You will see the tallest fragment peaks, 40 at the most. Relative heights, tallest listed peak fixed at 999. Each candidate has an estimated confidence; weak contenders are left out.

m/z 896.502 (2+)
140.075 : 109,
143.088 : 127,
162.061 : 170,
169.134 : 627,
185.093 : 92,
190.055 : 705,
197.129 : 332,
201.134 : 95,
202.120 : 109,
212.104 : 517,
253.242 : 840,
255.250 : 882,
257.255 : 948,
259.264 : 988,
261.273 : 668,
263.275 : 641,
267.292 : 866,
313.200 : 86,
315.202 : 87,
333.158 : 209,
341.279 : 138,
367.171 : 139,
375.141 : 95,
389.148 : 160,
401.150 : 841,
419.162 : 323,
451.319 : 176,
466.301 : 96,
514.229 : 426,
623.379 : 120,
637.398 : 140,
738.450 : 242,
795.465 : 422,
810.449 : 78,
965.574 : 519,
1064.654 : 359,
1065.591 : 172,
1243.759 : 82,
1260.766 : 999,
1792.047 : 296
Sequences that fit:
1) [+42.0106]-M[+15.9949]QTIPVVGLGTWK[+304.2071]: 0.99
Formula: C76[13C]7H135N17[15N]2O22S
Theoretical neutral mass: 1790.9925 Da
Bond coverage: 9 of 12
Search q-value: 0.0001
Stretches of unproven order: Q2-T3, P5-V6, G8-L9
Explained peaks: y1 +K[+304.2071] 451.32, y2 +W 637.40, y3 +T 738.45, y4 +G 795.47, y6 +GL 965.57, y7 +V 1064.65, y9 +PV 1260.77, b1 +[+42.0106]-M[+15.9949] 190.06, b3 +QT 419.16, y9-NH3 1243.76, b3-H2O 401.15, b4-H2O 514.23, a1 162.06, int PVVGL 466.30

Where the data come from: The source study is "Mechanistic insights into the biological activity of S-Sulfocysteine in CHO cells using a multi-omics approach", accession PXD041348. Derived from Cricetulus griseus. The sample: run type: fraction series; strain: CHO-K1 GS; material: cells; extract: tryptic peptides, high pH reversed-phase fraction; fraction: fraction 4. Digest: trypsin. Instrument of acquisition: timsTOF Pro.